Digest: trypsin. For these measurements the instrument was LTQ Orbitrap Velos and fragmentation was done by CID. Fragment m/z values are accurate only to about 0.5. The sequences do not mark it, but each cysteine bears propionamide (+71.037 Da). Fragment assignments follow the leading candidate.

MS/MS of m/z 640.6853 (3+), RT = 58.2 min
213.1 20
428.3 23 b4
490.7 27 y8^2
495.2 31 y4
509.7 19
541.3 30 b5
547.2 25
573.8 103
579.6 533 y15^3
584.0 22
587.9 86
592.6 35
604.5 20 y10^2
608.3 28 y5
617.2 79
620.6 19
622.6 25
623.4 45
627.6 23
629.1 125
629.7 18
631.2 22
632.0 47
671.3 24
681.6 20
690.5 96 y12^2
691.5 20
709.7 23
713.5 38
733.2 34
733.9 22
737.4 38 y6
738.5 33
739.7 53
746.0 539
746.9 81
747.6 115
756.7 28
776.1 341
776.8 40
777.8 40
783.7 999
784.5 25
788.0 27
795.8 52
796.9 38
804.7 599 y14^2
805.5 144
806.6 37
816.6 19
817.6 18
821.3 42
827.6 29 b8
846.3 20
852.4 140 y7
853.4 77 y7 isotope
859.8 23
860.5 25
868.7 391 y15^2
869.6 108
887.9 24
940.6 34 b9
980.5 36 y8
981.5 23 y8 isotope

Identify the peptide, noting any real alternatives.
{"ALKDLTANLKDELANYK": "confident"}